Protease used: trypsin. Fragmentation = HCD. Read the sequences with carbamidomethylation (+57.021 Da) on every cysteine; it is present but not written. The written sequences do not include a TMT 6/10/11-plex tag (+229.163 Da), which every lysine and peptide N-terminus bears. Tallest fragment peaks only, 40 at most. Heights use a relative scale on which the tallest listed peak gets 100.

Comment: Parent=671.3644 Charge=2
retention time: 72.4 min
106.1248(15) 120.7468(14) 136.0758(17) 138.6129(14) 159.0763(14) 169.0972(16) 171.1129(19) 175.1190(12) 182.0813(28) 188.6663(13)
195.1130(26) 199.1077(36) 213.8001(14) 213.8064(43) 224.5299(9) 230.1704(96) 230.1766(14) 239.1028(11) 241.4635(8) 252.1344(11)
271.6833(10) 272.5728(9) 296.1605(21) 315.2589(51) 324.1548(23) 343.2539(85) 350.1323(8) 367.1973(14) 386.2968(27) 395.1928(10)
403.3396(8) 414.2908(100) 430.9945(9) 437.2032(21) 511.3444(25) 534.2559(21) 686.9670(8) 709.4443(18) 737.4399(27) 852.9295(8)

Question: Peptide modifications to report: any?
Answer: The answer is no.

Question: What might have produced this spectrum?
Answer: IAPPEAPPTGY
Confidence: secure
Alternative assignments: none found

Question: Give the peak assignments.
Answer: 136.08 imm. Y, 159.08 internal-TG, 169.10 internal-AP, 171.11 internal-PT-CO, 182.08 y1, 195.11 internal-PP, 199.11 internal-PT, 230.17 tag ion, 239.10 y2, 296.16 internal-PPT, 315.26 a1, 324.15 internal-PPE, 343.25 b1, 367.20 internal-APPT, 386.30 a2, 395.19 internal-APPE, 414.29 b2, 437.20 y4, 511.34 b3, 534.26 y5, 709.44 a5, 737.44 b5

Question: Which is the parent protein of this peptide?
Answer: Poly [ADP-ribose] polymerase (Parp, P35875), residues 861 to 871.